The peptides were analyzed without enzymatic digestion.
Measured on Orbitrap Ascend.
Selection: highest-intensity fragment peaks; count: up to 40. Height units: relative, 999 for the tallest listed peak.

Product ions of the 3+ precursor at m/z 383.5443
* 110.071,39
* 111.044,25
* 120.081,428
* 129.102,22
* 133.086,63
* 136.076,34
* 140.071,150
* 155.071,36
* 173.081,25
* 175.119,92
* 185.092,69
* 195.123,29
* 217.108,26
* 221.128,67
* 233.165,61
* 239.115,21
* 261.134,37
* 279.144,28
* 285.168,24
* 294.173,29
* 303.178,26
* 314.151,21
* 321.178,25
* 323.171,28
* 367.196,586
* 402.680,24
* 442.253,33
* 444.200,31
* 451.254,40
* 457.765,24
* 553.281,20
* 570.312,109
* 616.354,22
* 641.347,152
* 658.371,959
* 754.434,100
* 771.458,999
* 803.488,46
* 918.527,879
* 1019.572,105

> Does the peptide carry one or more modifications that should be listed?
Nope.

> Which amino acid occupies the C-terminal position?
R, that is, arginine.

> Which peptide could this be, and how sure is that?
  ETFLAQRQR: 0.99

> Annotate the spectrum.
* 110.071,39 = ?
* 111.044,25 = ?
* 120.081,428 = immonium F
* 129.102,22 = ?
* 133.086,63 = ?
* 136.076,34 = ?
* 140.071,150 = ?
* 155.071,36 = ?
* 173.081,25 = ?
* 175.119,92 = y1
* 185.092,69 = ?
* 195.123,29 = ?
* 217.108,26 = ?
* 221.128,67 = ?
* 233.165,61 = ?
* 239.115,21 = ?
* 261.134,37 = ?
* 279.144,28 = ?
* 285.168,24 = y2-18
* 294.173,29 = y4^2+
* 303.178,26 = y2
* 314.151,21 = ?
* 321.178,25 = y5-17^2+
* 323.171,28 = ?
* 367.196,586 = ?
* 402.680,24 = ?
* 442.253,33 = y3-17
* 444.200,31 = ?
* 451.254,40 = y7-17^2+
* 457.765,24 = ?
* 553.281,20 = ?
* 570.312,109 = y4-17
* 616.354,22 = ?
* 641.347,152 = y5-17
* 658.371,959 = y5
* 754.434,100 = y6-17
* 771.458,999 = y6
* 803.488,46 = ?
* 918.527,879 = y7
* 1019.572,105 = y8

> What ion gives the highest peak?
The m/z 771.458 peak is y6, meaning the last 6 residues (LAQRQR), charge 1+.

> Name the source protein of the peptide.
CAAX prenyl protease 1 homolog (ZMPSTE24, O75844), residues 34 to 42.